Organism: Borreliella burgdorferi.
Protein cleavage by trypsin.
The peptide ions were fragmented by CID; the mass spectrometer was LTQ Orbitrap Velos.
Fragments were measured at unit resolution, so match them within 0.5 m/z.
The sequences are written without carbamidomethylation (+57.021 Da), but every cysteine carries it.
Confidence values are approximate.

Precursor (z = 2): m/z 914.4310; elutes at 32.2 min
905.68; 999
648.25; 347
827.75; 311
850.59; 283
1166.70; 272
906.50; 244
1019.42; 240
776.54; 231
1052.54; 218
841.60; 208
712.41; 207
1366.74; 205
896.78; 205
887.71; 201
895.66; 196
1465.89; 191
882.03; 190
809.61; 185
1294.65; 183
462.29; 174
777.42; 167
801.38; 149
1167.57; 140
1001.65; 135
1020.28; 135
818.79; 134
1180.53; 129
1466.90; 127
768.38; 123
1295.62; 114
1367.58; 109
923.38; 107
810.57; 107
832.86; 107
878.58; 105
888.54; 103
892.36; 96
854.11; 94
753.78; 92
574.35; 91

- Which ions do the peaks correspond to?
  462.29 -> y4, 574.35 -> y5-17, 648.25 -> y6 or y11(2+), 712.41 -> y12(2+), 776.54 -> y7, 809.61 -> b7, 810.57 -> b7 isotope, 827.75 -> y14(2+), 841.60 -> b15(2+), 923.38 -> b8, 1001.65 -> y9-18, 1019.42 -> y9, 1020.28 -> y9 isotope, 1052.54 -> b9, 1166.70 -> y10, 1167.57 -> y10 isotope, 1180.53 -> b10, 1294.65 -> y11, 1295.62 -> y11 isotope, 1366.74 -> b12, 1367.58 -> b12 isotope, 1465.89 -> b13, 1466.90 -> b13 isotope

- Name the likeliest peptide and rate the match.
  - SSTEEKFNEKGEVSEK: 99%